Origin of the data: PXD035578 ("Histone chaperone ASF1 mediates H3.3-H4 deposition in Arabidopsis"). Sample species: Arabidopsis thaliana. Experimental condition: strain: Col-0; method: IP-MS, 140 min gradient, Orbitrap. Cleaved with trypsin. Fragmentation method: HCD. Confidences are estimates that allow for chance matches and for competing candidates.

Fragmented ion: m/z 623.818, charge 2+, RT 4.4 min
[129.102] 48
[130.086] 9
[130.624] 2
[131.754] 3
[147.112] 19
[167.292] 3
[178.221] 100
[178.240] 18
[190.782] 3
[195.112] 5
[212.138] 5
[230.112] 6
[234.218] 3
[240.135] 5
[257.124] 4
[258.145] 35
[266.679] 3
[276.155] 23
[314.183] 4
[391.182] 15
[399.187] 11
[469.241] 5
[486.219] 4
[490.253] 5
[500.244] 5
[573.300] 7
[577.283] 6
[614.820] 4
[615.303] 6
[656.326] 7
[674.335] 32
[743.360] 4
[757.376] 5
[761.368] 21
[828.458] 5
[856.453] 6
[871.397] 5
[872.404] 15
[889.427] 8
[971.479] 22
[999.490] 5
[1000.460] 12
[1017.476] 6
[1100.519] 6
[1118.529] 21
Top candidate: KTQQSPSVDEK
Estimated confidence: high, 99%
Also possible: -
Chemical formula: C51H87N15O21
Explained intensity: 68%
Bonds covered: 10 of 10
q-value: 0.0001
From protein: WD-40 repeat-containing protein MSI4 (MSI4, O22607)
Position in protein: 57-67
Taxon: Arabidopsis thaliana
Assignments:
- y1 +K, 147.112
- y2 +E, 276.155
- y3 +D, 391.182
- y4 +V, 490.253
- y5 +S, 577.283
- y6 +P, 674.335
- y7 +S, 761.368
- y8 +Q, 889.427
- y9 +Q, 1017.476
- y10 +T, 1118.529
- b5, 573.300
- b8 +PSV, 856.453
- b9 +D, 971.479
- b10 +E, 1100.519
- y1-H2O, 129.102
- y1-NH3, 130.086
- y2-H2O, 258.145
- y6-H2O, 656.326
- y7-H2O, 743.360
- y8-NH3, 872.404
- y9-NH3, 1000.460
- y9-H2O^2+, 500.244
- b2-H2O, 212.138
- b4-NH3, 469.241
- a8, 828.458
- p-NH3^2+, 615.303
- int TQ, 230.112
- int QQ, 257.124
- int PSVD, 399.187